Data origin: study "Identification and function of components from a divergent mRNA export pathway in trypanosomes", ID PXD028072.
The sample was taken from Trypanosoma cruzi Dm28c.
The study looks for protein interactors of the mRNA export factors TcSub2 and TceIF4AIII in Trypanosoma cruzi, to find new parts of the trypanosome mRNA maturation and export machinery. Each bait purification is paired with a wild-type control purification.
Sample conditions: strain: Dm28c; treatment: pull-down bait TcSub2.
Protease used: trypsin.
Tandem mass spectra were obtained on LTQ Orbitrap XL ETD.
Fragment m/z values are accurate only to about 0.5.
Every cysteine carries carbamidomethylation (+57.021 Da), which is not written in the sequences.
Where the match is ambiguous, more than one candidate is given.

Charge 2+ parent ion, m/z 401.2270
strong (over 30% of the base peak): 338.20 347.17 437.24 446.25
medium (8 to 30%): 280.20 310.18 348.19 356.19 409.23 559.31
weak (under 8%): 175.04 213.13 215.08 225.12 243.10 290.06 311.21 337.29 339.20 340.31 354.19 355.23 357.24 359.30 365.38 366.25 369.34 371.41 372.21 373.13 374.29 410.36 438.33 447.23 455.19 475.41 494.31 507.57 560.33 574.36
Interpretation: ELIVGDR, high, 99%
Elemental formula: C34H60N10O12; Theoretical neutral mass: 800.4392 Da; Intensity explained: 77%; Protein: ATPase alpha subunit (TCDM_07023, V5AVB0); Protein's organism: Trypanosoma cruzi; Order not fixed by the main ion series: E1-L2
Fragment matches:
ion	m/z
y1	175.04
y2	290.06
y3	347.17
y4	446.25
y5	559.31
y5^2	280.20
b2	243.10
b3	356.19
b4	455.19
b2-18	225.12
b3-18	338.20
b4-18	437.24
b5-18	494.31
a2	215.08
b3+i	357.24
b4-18+i	438.33
y4+i	447.23
y5+i	560.33